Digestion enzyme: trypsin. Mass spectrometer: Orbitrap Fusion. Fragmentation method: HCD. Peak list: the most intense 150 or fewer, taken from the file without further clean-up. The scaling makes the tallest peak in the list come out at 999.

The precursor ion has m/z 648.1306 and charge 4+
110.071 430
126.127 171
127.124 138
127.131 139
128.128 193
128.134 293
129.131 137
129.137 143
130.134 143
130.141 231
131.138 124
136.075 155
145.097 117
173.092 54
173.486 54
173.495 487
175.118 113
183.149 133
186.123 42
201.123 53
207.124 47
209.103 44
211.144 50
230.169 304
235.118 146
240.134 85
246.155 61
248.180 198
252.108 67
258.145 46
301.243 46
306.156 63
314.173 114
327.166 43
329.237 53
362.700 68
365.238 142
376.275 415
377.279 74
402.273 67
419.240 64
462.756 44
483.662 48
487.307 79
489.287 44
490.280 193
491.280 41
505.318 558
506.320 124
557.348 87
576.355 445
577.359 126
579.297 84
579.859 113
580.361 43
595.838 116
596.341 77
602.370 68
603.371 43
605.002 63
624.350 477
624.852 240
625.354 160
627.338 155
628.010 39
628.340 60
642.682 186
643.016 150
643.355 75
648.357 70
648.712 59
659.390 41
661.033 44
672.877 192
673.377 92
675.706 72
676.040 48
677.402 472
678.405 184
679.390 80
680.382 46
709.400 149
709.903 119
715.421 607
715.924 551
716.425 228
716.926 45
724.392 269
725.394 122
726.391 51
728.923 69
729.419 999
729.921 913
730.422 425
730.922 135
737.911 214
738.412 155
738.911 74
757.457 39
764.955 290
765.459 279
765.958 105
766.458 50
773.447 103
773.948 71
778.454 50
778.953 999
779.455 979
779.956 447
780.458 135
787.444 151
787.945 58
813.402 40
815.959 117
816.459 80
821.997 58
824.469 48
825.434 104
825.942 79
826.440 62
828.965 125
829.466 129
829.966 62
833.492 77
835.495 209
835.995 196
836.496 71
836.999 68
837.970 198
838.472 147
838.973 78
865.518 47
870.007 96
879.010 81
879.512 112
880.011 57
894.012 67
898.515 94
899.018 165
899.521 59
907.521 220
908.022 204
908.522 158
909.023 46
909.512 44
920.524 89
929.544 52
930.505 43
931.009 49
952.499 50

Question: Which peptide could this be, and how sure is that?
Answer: (+229.16)-VLDRPGPPEGPIVISGVTAEK(+229.16) [almost certain]

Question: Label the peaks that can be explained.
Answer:
126.127: reporter ion
127.124: reporter ion
127.131: reporter ion
128.128: reporter ion
128.134: reporter ion
129.131: reporter ion
129.137: reporter ion
130.134: reporter ion
130.141: reporter ion
131.138: reporter ion
145.097: internal TA-CO
173.092: internal TA
183.149: internal PI-CO
201.123: internal IS
211.144: internal PI
230.169: tag ion
240.134: internal ISG-H2O
258.145: internal ISG
301.243: a1
329.237: b1
376.275: y1
377.279: y1 iso1
487.307: y2-H2O
505.318: y2
506.320: y2 iso1
557.348: b3
576.355: y3
577.359: y3 iso1
595.838: b9++
596.341: b9++ iso1
624.350: b10++
624.852: b10++ iso1
625.354: b10++ iso2
659.390: y4-H2O
672.877: b11++
673.377: b11++ iso1
677.402: y4
678.405: y4 iso1
729.419: b12++
729.921: b12++ iso1
730.422: b12++ iso2
730.922: b12++ iso3
778.953: b13++
779.455: b13++ iso1
779.956: b13++ iso2
780.458: b13++ iso3
833.492: y6
835.495: b14++
835.995: b14++ iso1
836.496: b14++ iso2
836.999: b14++ iso3
870.007: b15-H2O++
879.010: b15++
879.512: b15++ iso1
880.011: b15++ iso2
898.515: b16-H2O++
899.018: b16-H2O++ iso1
899.521: b16-H2O++ iso2
907.521: b16++
908.022: b16++ iso1
908.522: b16++ iso2
909.023: b16++ iso3
920.524: y7

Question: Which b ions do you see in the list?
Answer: b1, b3, b9, b10, b11, b12, b13, b14, b15 and b16.

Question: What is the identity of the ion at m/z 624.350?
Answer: You are looking at b10++ at m/z 624.350, which corresponds to the first 10 residues (VLDRPGPPEG), charge 2+.

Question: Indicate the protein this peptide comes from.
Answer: Titin (A0A480SN35), residues 17408 to 17428 (shared; other genes: 19).